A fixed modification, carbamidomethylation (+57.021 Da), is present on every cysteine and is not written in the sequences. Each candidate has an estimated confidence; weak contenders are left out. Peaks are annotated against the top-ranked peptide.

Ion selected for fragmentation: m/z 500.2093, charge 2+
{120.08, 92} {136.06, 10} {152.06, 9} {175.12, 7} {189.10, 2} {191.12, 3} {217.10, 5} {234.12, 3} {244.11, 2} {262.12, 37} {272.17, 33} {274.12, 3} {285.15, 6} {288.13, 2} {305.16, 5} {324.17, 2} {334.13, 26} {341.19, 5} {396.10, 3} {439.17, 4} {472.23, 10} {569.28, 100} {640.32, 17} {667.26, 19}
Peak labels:
* 175.12 = y(1)
* 272.17 = y(2)
* 439.17 = y(3)
* 667.26 = y(5)
* 334.13 = y(5)++
* 262.12 = b(3)
* 341.19 = y(3)-H3PO4
* 472.23 = y(4)-H3PO4
* 569.28 = y(5)-H3PO4
* 285.15 = y(5)-H3PO4++
* 640.32 = y(6)-H3PO4
* 244.11 = b(3)-H2O
* 234.12 = a(3)
* 396.10 = internal-PMS(+79.97)
* 120.08 = imm. F
Best candidate: GGFAPMS(+79.97)PR
Certainty: 0.99
Modifications: phosphorylation on S7
Formula: C40H63N12O14PS
Share of listed intensity explained: 90%
Backbone bonds with an ion: 5 of 8
Protein match: Transcription elongation factor SPT5 (SUPT5H, O00267)
Precursor neutral mass: 998.404 Da
Termini: one end was not made by the enzyme

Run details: Sampled organism(s): Homo sapiens. The protein sample was treated with trypsin for digestion. The data come from Q Exactive Plus.